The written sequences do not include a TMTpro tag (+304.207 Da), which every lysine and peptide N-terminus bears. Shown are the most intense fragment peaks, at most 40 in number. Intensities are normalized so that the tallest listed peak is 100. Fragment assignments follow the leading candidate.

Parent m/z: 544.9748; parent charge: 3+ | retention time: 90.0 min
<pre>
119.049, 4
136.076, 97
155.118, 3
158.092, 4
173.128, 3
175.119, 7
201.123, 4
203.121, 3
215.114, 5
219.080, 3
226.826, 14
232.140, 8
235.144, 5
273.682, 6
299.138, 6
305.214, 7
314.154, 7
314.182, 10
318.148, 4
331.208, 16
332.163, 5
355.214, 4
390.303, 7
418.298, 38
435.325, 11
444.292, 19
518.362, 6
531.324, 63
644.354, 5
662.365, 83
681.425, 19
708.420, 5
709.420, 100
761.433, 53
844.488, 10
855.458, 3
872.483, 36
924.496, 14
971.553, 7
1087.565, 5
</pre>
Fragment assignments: 136.076: Y immonium | 158.092: y1-NH3 | 173.128: internal SI-CO | 175.119: y1 | 201.123: internal SI | 215.114: y2-NH3 | 219.080: internal MS | 232.140: y2 | 305.214: intact tag | 314.154: internal MSI-H2O | 314.182: y3-NH3 | 318.148: internal VMS | 331.208: y3 | 332.163: internal MSI | 390.303: a1 | 418.298: b1 | 444.292: y4 | 518.362: a2 | 531.324: y5 | 644.354: y6-H2O | 662.365: y6 | 681.425: a3 | 709.420: b3 | 761.433: y7 | 844.488: a4 | 855.458: b4-NH3 | 872.483: b4 | 924.496: y8 | 971.553: b5 | 1087.565: y9
Top hit: LQYYVMSIVGR
Assignment confidence: 80%
Alternatives: LQYYVMSLVGR [20%]
Observed mass: 1631.903 Da

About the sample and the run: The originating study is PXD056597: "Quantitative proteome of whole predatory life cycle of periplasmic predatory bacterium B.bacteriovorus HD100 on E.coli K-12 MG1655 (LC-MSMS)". Derived from Bdellovibrio bacteriovorus HD100. Conditions of this sample: strain: HD100 and K-12 MG1655; material: cell pellet; genotype: wild type; medium: Ca/HEPES buffer. Digestion: trypsin. Tandem mass spectra were obtained on Orbitrap Fusion Lumos.